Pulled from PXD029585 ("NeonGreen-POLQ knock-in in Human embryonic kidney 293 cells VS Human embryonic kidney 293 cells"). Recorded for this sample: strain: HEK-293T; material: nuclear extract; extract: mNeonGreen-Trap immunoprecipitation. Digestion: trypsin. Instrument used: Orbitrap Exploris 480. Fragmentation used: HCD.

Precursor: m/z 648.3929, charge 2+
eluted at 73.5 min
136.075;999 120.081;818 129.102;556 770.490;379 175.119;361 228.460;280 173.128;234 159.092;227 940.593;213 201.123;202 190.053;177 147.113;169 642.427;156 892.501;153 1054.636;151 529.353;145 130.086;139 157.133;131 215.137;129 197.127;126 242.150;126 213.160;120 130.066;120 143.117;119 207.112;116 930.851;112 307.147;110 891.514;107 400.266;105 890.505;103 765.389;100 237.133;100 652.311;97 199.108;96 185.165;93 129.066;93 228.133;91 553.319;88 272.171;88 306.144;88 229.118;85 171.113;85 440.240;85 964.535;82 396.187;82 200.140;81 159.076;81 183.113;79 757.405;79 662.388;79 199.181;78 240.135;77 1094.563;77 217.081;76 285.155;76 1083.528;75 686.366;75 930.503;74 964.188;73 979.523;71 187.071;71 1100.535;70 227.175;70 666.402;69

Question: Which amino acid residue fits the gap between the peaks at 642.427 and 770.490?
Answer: Spacing 128.063 -> glutamine (Q), residue mass 128.059.

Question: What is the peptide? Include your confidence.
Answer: AGLNGLQLAVLAR
Confidence in the match: almost certain, 99%
Also possible: none

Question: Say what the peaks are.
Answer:
* 129.066 = b2
* 175.119 = y1
* 242.150 = b3
* 396.187 = b5-NH3
* 642.427 = y6
* 770.490 = y7
* 940.593 = y9
* 1054.636 = y10